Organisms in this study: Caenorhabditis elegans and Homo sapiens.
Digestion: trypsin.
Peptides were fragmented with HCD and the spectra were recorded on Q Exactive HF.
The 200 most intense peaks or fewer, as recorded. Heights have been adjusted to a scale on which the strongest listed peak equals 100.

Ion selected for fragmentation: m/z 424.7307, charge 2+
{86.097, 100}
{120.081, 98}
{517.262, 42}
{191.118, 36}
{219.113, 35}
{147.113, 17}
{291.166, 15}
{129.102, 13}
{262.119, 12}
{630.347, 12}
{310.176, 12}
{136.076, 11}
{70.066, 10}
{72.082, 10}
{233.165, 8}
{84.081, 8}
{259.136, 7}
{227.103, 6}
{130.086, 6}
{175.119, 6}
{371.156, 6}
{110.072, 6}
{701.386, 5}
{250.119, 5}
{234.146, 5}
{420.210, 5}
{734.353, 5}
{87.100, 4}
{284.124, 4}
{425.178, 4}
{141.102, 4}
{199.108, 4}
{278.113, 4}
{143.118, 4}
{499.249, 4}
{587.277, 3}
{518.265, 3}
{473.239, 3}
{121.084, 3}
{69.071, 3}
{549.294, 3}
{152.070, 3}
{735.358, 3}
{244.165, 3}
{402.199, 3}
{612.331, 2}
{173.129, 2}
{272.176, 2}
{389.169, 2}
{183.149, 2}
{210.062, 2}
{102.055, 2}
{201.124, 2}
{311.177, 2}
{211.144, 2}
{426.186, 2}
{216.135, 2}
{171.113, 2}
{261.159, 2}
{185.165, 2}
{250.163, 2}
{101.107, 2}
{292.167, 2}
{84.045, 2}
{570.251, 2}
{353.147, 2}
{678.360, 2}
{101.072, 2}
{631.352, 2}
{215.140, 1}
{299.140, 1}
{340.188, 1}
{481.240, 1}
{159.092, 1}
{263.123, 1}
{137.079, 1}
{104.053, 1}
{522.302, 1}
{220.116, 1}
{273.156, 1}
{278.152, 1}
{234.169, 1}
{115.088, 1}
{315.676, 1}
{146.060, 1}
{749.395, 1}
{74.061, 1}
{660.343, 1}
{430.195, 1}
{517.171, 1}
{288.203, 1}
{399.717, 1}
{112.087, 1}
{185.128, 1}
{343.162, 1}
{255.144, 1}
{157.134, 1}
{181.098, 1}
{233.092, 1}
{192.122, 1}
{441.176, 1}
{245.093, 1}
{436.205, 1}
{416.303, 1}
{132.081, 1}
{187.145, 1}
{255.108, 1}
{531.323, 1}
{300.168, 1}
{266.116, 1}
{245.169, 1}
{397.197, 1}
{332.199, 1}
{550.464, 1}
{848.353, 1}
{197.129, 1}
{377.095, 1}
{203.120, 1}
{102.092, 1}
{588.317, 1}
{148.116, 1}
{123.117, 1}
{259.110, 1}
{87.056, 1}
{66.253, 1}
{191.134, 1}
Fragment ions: 147.113 (y1), 234.146 (y2), 291.166 (y3), 420.210 (y4), 517.262 (y5), 259.136 (y5^2+), 630.347 (y6), 315.676 (y6^2+), 701.386 (y7), 219.113 (b2), 332.199 (b3), 129.102 (y1-H2O), 130.086 (y1-NH3), 216.135 (y2-H2O), 273.156 (y3-H2O), 402.199 (y4-H2O), 499.249 (y5-H2O), 612.331 (y6-H2O), 191.118 (a2), 157.134 (internal-AL-CO), 183.149 (internal-LP-CO), 185.128 (internal-AL), 199.108 (internal-PE-CO), 211.144 (internal-LP), 227.103 (internal-PE), 266.116 (internal-PEG-H2O), 284.124 (internal-PEG), 340.188 (internal-LPE), 371.156 (internal-PEGS), 70.066 (P immonium), 84.045 (E-H2O immonium), 84.081 (K-NH3 immonium), 86.097 (L/I immonium), 101.107 (K immonium), 102.055 (E immonium), 120.081 (F immonium), 87.100 (L/I immonium iso1), 121.084 (F immonium iso1), 148.116 (y1 iso1), 192.122 (a2 iso1), 220.116 (b2 iso1), 292.167 (y3 iso1), 518.265 (y5 iso1), 631.352 (y6 iso1)
Possible identities:
1. FALPEGSK, probability 99%
PTMs: none
Calculated monoisotopic mass: 847.4440 Da
Mass error: +3.4 ppm
Cleavages seen: 7 of 7
Protein match: Activating signal cointegrator 1 complex subunit 3 (CELE_Y54E2A.4, Q9XWI1)
Residues: 260-267
Taxon: Caenorhabditis elegans